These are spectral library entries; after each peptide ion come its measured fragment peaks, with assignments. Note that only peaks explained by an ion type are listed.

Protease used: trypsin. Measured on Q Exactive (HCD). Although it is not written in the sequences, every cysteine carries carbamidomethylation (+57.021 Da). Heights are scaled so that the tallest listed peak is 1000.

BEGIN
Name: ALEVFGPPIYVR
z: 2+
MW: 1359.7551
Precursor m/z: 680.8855
| Mass | I(rel) | label |
| :--- | :--- | :--- |
| 102.0557 | 98 | imm. E |
| 120.0809 | 474 | imm. F |
| 136.0752 | 76 | imm. Y |
| 155.0813 | 170 | internal-GP |
| 157.1335 | 934 | a(2) |
| 175.1194 | 275 | y(1) |
| 185.1282 | 899 | b(2) |
| 201.1231 | 225 | internal-EV-CO |
| 229.1186 | 103 | internal-EV |
| 243.1339 | 120 | internal-LE |
| 274.1888 | 73 | y(2) |
| 314.1713 | 613 | b(3) |
| 372.7242 | 166 | y(6)++ |
| 413.2400 | 68 | b(4) |
| 647.3835 | 118 | y(5) |
| 727.4108 | 89 | y(6)-NH3 |
| 744.4394 | 640 | y(6) |
| 784.4409 | 79 | y(7)-NH3 |
| 801.4602 | 1000 | y(7) |
| 948.5275 | 977 | y(8) |
| 1047.5974 | 350 | y(9) |
| 1176.6294 | 198 | y(10) |
END
Conf.: secure